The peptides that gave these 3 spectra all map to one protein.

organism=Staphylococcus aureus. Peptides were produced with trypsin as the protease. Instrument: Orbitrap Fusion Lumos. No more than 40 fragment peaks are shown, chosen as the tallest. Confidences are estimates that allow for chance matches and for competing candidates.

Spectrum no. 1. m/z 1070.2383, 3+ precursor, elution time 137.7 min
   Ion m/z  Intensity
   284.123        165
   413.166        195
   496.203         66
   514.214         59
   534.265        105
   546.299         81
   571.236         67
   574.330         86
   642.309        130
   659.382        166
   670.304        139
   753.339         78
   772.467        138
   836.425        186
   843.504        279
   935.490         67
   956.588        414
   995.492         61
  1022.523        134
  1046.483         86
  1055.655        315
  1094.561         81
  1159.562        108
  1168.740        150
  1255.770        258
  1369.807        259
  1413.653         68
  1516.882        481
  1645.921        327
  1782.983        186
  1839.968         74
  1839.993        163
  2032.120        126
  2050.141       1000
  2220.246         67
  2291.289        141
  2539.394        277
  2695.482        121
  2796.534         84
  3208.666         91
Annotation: 546.299 [y5+] | 659.382 [y6+] | 772.467 [y7+] | 843.504 [y8+] | 956.588 [y9+] | 1055.655 [y10+] | 1168.740 [y11+] | 1255.770 [y12+] | 1369.807 [y13+] | 1516.882 [y14+] | 1645.921 [y15+] | 1782.983 [y16+] | 1839.993 [y17+] | 2050.141 [y19+] | 2220.246 [y21+] | 2291.289 [y22+] | 2539.394 [y24+] | 2695.482 [y26+] | 2796.534 [y27+] | 284.123 [b3+] | 413.166 [b4+] | 514.214 [b5+] | 571.236 [b6+] | 670.304 [b7+] | 1046.483 [b11+] | 1159.562 [b12+] | 2032.120 [y19-H2O+] | 496.203 [b5-H2O+] | 753.339 [b8-H2O+] | 642.309 [a7+] | 534.265 [internal PLGHE]
Assignment: PGEETGVTFAGIPLGHEFNSLVLAILQVSGR
ID confidence: 0.99

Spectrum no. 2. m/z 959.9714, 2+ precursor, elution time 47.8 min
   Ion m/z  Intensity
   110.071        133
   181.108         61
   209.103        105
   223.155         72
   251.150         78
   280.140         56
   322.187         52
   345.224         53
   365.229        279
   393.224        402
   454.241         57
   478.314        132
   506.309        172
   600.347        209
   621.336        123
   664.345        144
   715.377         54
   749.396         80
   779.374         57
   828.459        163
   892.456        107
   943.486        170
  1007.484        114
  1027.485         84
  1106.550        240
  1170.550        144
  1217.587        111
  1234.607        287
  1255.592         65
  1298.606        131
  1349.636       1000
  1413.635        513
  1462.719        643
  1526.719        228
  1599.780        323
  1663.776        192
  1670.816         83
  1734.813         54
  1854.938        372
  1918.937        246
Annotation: 345.224 [y3+] | 664.345 [y6+] | 779.374 [y7+] | 892.456 [y8+] | 1007.484 [y9+] | 1170.550 [y10+] | 1298.606 [y11+] | 1413.635 [y12+] | 1526.719 [y13+] | 1663.776 [y14+] | 1734.813 [y15+] | 393.224 [b4+] | 506.309 [b5+] | 621.336 [b6+] | 749.396 [b7+] | 1027.485 [b9+] | 1255.592 [b11+] | 600.347 [y6-CH4SO+] | 715.377 [y7-CH4SO+] | 828.459 [y8-CH4SO+] | 943.486 [y9-CH4SO+] | 1106.550 [y10-CH4SO+] | 1234.607 [y11-CH4SO+] | 1349.636 [y12-CH4SO+] | 1462.719 [y13-CH4SO+] | 1599.780 [y14-CH4SO+] | 1670.816 [y15-CH4SO+] | 365.229 [a4+] | 478.314 [a5+] | 1918.937 [p+] | 280.140 [internal AAH] | 322.187 [internal AHI] | 110.071 [immonium H]
Assignment: LAAHIDQYDIDAM(+15.99)TGIR
ID confidence: 0.99

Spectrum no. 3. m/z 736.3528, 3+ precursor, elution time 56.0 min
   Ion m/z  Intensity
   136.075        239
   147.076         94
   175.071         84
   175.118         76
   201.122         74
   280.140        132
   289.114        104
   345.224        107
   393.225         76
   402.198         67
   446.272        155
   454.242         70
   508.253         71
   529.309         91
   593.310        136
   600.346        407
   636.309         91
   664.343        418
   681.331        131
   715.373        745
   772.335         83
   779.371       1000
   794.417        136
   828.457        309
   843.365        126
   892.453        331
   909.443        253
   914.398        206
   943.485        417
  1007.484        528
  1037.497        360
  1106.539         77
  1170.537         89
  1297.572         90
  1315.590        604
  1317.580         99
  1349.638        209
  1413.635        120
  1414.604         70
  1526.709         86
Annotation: 175.118 [y1+] | 345.224 [y3+] | 446.272 [y4+] | 593.310 [y5+] | 664.343 [y6+] | 779.371 [y7+] | 892.453 [y8+] | 1007.484 [y9+] | 1170.537 [y10+] | 1413.635 [y12+] | 1526.709 [y13+] | 175.071 [b2+] | 289.114 [b3+] | 402.198 [b4+] | 681.331 [b7+] | 794.417 [b8+] | 909.443 [b9+] | 1037.497 [b10+] | 1315.590 [b12+] | 529.309 [y5-CH4SO+] | 600.346 [y6-CH4SO+] | 715.373 [y7-CH4SO+] | 828.457 [y8-CH4SO+] | 943.485 [y9-CH4SO+] | 1106.539 [y10-CH4SO+] | 1349.638 [y12-CH4SO+] | 1297.572 [b12-H2O+] | 147.076 [a2+] | 280.140 [internal AAH] | 393.225 [internal LAAH] | 136.075 [immonium Y]
Assignment: SSNLAAHIDQYDIDAM(+15.99)TGIR
ID confidence: 0.99

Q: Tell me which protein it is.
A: Alkyl hydroperoxide reductase subunit F (ahpF, P66012).

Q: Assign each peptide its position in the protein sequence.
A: PGEETGVTFAGIPLGHEFNSLVLAILQVSGR (68-98), SSNLAAHIDQYDIDAMTGIR (263-282), LAAHIDQYDIDAMTGIR (266-282).

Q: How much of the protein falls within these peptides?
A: A total of 51 of 507 residues (10%).